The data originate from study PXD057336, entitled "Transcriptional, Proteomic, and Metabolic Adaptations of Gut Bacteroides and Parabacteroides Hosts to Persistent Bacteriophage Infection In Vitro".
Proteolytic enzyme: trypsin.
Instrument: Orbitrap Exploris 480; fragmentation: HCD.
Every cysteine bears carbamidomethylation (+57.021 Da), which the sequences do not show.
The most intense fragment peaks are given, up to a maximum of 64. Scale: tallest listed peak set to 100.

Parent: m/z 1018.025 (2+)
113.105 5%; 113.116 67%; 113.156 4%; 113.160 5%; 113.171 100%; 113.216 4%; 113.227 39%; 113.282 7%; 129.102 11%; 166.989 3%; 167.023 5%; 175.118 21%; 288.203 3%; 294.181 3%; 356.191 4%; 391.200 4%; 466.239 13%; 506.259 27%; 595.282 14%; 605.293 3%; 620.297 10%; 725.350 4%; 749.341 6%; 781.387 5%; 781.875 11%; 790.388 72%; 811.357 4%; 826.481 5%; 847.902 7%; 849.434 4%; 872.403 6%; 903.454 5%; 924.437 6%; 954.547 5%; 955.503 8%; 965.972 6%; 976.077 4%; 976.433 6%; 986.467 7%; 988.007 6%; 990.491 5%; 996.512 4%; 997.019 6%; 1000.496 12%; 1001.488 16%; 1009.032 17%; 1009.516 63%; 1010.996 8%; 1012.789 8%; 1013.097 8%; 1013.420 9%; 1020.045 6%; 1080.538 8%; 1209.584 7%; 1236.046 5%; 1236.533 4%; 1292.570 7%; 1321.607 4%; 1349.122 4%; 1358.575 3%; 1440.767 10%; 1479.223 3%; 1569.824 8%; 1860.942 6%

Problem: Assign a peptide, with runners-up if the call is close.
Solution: IVKDQLEERLSEEQYR 0.99

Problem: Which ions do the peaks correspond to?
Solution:
ion	m/z
y1	175.118
y3	466.239
y4	595.282
y9^2+	605.293
y12-H2O^2+	781.387
y12-NH3^2+	781.875
y12^2+	790.388
y6	811.357
y13^2+	847.902
b14^2+	849.434
y7	924.437
b8	955.503
p-H2O^2+	1009.032
p-NH3^2+	1009.516
y8	1080.538
y9	1209.584
y10-NH3	1321.607
b12	1440.767
b13	1569.824
b15	1860.942

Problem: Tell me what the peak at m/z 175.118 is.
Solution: You are looking at y1 at m/z 175.118, which corresponds to the last residue (R), charge 1+.

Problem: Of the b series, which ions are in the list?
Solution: b8, b12, b13, b14 and b15.

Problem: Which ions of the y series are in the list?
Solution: y1, y3, y4, y6, y7, y8, y9, y12 and y13.

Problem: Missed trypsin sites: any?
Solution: The missed-cleavage count is 2, with no cut after K3 and R9.